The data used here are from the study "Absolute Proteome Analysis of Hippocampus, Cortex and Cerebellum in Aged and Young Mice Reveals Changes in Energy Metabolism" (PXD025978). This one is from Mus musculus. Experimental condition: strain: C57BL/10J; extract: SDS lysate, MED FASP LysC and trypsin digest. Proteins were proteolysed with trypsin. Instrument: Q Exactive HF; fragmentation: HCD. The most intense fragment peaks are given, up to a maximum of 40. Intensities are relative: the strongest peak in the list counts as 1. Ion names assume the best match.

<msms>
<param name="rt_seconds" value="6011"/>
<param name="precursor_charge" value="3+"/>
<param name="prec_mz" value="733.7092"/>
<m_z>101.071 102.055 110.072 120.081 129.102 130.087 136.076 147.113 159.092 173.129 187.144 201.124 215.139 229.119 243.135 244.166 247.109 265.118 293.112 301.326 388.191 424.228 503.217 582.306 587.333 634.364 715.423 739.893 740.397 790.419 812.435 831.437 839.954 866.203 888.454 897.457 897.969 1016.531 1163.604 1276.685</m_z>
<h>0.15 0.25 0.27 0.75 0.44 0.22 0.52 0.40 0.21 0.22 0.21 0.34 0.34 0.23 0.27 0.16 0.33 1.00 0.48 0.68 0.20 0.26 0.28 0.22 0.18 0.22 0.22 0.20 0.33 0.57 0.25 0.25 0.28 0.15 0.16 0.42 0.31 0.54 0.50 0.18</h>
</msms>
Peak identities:
- 147.113: y1+ +K
- 812.435: y7+
- 1016.531: y9+ +GF
- 1163.604: y10+ +F
- 582.306: y10++
- 1276.685: y11+ +L
- 739.893: y13++ +TT
- 790.419: y14++ +T
- 839.954: y15++ +V
- 897.457: y16++ +D
- 293.112: b2+ +EY
- 129.102: y1-H2O+
- 130.087: y1-NH3+
- 831.437: y15-NH3++
- 888.454: y16-H2O++
- 388.191: b3-H2O+
- 503.217: b4-H2O+
- 102.055: a1+
- 265.118: a2+
- 173.129: int(VT-CO)
- 187.144: int(TL-CO)
- 201.124: int(VT)
- 215.139: int(TL)
- 229.119: int(ID)
- 110.072: immonium H
- 120.081: immonium F
- 136.076: immonium Y
- 740.397: y13++ 13C
Candidate: EYIDVTTTLFGFATEAHRK
P(correct): 0.99
Modified residues: none | Theoretical neutral mass: 2198.1008 Da | Mass error: +2.3 ppm | Matched intensity: 76% | Observed mass: 2198.106 Da